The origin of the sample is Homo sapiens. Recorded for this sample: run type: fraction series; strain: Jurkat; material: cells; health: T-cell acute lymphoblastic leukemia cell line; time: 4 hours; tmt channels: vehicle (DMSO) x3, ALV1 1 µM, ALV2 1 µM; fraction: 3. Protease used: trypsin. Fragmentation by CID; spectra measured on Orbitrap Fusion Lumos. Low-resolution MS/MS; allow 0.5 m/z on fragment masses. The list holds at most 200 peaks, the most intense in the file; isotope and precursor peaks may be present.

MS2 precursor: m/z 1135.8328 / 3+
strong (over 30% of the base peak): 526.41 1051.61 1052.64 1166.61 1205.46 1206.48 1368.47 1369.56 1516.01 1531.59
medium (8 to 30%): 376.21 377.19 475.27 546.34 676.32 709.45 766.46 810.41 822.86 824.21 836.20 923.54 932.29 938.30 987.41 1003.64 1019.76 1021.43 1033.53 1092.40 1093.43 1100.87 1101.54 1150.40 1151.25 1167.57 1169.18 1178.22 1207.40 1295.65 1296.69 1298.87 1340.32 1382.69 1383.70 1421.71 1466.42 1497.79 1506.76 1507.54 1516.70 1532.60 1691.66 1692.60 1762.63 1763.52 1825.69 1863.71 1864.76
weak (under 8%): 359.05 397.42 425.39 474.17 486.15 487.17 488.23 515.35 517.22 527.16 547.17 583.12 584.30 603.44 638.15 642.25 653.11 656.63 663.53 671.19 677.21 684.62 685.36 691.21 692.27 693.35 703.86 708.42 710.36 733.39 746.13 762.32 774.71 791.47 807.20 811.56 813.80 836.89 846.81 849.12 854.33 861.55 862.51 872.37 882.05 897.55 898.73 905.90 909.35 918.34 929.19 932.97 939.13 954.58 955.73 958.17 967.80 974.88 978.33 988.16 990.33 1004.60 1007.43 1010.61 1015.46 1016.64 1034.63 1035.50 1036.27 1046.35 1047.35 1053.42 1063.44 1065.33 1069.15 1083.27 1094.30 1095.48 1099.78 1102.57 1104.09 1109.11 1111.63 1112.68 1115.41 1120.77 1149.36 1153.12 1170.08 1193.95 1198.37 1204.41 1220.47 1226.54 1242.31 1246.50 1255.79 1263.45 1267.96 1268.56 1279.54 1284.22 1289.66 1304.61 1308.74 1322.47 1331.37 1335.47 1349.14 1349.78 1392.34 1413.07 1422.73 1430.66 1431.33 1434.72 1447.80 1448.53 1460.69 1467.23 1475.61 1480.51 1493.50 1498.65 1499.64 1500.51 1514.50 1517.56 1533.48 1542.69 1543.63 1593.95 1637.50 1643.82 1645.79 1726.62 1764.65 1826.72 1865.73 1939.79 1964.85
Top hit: [+229.1629]-PC[+57.0215]C[+57.0215]DSGDAIYYC[+57.0215]ATC[+57.0215]SEDPGSTYAVK[+229.1629]
Chance of being right: 99%
Alternative assignments: none close
Molecular formula: C137[13C]8H219N33[15N]2O51S4 | Theoretical neutral mass: 3404.4711 Da | Intensity explained: 66% | Backbone bonds with an ion: 21 of 25 | From protein: Inactive tyrosine-protein kinase PRAG1 (PRAG1, Q86YV5) | Protein's organism: Homo sapiens | Precursor neutral mass: 3404.477 Da
Peak annotations: 376.21 is y_1, 377.19 is y_1 13C, 475.27 is y_2, 487.17 is b_2, 526.41 is y_8++, 546.34 is y_3, 547.17 is y_3 13C, 709.45 is y_4, 710.36 is y_4 13C, 762.32 is b_4, 766.46 is b_11++, 810.41 is y_5, 811.56 is y_5 13C, 822.86 is y_13++, 897.55 is y_6, 898.73 is y_6 13C, 923.54 is b_14-H2O++, 932.29 is b_14++, 938.30 is y_15++, 954.58 is y_7, 1003.64 is b_15-H2O++, 1019.76 is y_16++, 1021.43 is b_7, 1033.53 is y_8-H2O, 1051.61 is y_8, 1052.64 is y_8 13C, 1092.40 is b_8, 1093.43 is b_8 13C, 1100.87 is y_17++, 1166.61 is y_9, 1167.57 is y_9 13C, 1169.18 is b_18-H2O++, 1178.22 is b_18++, 1205.46 is b_9, 1206.48 is b_9 13C, 1295.65 is y_10, 1296.69 is y_10 13C, 1298.87 is b_21++, 1368.47 is b_10, 1369.56 is b_10 13C, 1382.69 is y_11, 1383.70 is y_11 13C, 1421.71 is b_23-H2O++, 1466.42 is b_24++, 1506.76 is b_25-H2O++, 1516.01 is b_25++, 1531.59 is b_11, 1532.60 is b_11 13C, 1542.69 is y_12, 1543.63 is y_12 13C, 1643.82 is y_13, 1691.66 is b_12, 1762.63 is b_13, 1763.52 is b_13 13C, 1863.71 is b_14, 1864.76 is b_14 13C